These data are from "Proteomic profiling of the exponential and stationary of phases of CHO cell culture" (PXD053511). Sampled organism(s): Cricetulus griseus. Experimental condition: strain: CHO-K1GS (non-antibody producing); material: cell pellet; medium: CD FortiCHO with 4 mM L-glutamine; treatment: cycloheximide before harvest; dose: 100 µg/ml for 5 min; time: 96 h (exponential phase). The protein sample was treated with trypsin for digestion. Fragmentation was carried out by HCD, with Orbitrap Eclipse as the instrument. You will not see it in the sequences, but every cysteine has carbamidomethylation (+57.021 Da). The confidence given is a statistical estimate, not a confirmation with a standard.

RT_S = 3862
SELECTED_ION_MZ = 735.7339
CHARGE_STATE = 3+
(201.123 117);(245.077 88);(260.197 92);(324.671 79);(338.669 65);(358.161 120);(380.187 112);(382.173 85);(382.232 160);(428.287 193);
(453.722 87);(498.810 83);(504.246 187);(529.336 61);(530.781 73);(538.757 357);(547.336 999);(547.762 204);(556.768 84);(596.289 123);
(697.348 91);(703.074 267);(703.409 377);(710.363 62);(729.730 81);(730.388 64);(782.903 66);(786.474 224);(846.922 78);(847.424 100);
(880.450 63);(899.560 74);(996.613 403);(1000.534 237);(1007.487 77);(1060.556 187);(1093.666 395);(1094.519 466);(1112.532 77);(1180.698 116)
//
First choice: RRS[+79.9663]PVTFTSPPIGTVTPALK [0.95]
PTMs: phosphorylation on S3 | Molecular formula: C96H162N27O30P | Calculated mass: 2204.1719 Da | Intensity explained: 76% | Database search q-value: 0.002 | Observed mass: 2204.180 Da
Identified fragments: 201.123 (int(VT)), 260.197 (y2), 338.669 (b5^2), 380.187 (b6-H2O^2), 382.232 (b3-H3PO4), 428.287 (y4), 453.722 (b7-H2O^2), 498.810 (y10^2), 504.246 (b8-H2O^2), 529.336 (y5), 547.336 (y11^2), 547.762 (b9-H2O^2), 556.768 (b9^2), 596.289 (b10-H2O^2), 703.074 (p-H3PO4^3), 703.409 (p-H3PO4^3 13C), 710.363 (b12^2), 729.730 (p-H2O^3), 786.474 (y8), 880.450 (b16-H2O^2), 899.560 (y9), 996.613 (y10), 1007.487 (b8-H2O), 1093.666 (y11), 1094.519 (b9-H2O), 1112.532 (b9), 1180.698 (y12)